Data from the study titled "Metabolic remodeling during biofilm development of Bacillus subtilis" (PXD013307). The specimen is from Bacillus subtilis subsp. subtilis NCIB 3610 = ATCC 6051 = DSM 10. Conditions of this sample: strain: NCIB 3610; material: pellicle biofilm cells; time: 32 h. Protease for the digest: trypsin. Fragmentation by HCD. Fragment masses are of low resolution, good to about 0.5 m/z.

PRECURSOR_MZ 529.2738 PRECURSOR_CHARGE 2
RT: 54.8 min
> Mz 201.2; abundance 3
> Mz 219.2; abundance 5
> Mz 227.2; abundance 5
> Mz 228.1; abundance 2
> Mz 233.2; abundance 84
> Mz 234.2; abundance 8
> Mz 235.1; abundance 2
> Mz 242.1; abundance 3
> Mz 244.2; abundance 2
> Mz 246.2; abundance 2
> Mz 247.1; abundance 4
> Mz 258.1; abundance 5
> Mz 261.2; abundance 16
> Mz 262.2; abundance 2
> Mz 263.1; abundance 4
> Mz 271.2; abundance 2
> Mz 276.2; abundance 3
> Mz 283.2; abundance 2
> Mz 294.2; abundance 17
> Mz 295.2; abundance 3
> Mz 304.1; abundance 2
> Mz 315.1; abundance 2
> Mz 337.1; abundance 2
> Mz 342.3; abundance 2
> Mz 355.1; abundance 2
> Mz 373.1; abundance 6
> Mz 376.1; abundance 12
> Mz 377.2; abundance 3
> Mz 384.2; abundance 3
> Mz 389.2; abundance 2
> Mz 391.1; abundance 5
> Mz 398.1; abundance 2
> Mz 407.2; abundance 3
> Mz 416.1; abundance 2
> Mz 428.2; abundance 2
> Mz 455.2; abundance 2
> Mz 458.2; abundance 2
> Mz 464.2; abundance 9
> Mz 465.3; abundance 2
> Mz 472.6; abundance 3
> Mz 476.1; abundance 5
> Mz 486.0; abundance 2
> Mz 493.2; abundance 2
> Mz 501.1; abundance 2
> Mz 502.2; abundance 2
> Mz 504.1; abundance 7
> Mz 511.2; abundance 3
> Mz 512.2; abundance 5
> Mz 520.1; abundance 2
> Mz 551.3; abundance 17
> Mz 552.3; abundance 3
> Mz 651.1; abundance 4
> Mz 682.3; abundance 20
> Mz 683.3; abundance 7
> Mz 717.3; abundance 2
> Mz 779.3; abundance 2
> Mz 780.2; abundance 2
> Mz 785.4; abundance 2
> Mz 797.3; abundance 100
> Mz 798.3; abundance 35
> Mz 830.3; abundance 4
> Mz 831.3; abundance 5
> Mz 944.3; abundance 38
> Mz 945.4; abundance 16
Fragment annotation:
294.2 y2
407.2 y3
464.2 y4
551.3 y5
682.3 y6
797.3 y7
944.3 y8
472.6 y8^2
261.2 b2
376.1 b3
651.1 b6
389.2 y3-H2O
779.3 y7-H2O
780.2 y7-NH3
233.2 a2
377.2 b3 13C
465.3 y4 13C
552.3 y5 13C
683.3 y6 13C
798.3 y7 13C
945.4 y8 13C
Best hit: LFDMSGLFK
How sure: 99%
Calculated mass: 1056.5314 Da; Precursor error: +1.6 ppm; Taxon: Bacillus subtilis; Neutral mass: 1056.533 Da